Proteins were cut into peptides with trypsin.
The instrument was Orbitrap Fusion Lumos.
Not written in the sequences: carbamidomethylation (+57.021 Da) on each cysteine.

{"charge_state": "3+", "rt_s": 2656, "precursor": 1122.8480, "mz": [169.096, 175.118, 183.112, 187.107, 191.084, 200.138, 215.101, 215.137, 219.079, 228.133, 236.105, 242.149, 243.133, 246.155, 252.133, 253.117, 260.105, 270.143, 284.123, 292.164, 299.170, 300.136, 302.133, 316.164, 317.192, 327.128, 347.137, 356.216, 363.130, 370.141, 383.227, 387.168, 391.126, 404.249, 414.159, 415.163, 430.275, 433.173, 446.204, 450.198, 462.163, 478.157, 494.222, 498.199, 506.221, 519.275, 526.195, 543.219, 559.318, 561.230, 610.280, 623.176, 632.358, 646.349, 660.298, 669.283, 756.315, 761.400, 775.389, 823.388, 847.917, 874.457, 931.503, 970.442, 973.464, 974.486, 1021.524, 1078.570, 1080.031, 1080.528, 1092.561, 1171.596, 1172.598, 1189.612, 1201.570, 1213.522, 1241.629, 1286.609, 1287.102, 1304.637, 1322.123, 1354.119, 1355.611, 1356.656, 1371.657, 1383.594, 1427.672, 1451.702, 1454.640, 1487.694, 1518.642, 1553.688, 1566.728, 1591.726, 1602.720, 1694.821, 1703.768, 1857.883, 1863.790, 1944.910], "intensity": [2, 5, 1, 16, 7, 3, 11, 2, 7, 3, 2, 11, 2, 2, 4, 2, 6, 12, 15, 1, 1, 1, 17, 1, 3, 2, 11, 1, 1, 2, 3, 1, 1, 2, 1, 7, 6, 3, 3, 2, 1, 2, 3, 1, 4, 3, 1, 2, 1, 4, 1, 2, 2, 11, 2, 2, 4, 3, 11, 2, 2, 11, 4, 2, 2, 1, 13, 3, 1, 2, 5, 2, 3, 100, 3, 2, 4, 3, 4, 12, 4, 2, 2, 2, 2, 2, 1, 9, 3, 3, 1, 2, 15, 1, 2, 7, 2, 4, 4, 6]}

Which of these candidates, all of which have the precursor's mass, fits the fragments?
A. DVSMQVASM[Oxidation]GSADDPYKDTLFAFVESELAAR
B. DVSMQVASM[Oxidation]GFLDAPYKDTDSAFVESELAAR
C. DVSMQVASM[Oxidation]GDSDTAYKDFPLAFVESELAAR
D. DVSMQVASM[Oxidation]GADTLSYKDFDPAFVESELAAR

D, i.e. DVSMQVASM[Oxidation]GADTLSYKDFDPAFVESELAAR. Ion matches (b and y): 17 for A, 17 for B, 17 for C and 26 for D.

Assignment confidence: 99%
Fragment matches: 175.118 -> y1+, 246.155 -> y2+, 317.192 -> y3+, 430.275 -> y4+, 559.318 -> y5+, 646.349 -> y6+, 775.389 -> y7+, 874.457 -> y8+, 1021.524 -> y9+, 1092.561 -> y10+, 1189.612 -> y11+, 1304.637 -> y12+, 1451.702 -> y13+, 1566.728 -> y14+, 1694.821 -> y15+, 847.917 -> y15++, 1857.883 -> y16+, 1944.910 -> y17+, 1080.031 -> y19++, 1201.570 -> y22++, 1354.119 -> y25++, 215.101 -> b2+, 302.133 -> b3+, 433.173 -> b4+, 561.230 -> b5+, 660.298 -> b6+, 1171.596 -> y11-H2O+, 1172.598 -> y11-NH3+, 1322.123 -> y25-CH4SO++, 284.123 -> b3-H2O+, 415.163 -> b4-H2O+, 543.219 -> b5-H2O+, 187.107 -> a2+, 169.096 -> internal PA, 191.084 -> internal SM-CO, 200.138 -> internal QV-CO, 215.137 -> internal TL, 219.079 -> internal SM, 228.133 -> internal QV, 243.133 -> internal EL, 260.105 -> internal MQ, 292.164 -> internal YK, 299.170 -> internal QVA, 316.164 -> internal PAF, 347.137 -> internal SMQ, 363.130 -> internal ASM[Oxidation]G, 391.126 -> internal M[Oxidation]GAD, 446.204 -> internal VSMQ, 494.222 -> internal SYKD, 506.221 -> internal KDFD, 1080.528 -> y19++ iso1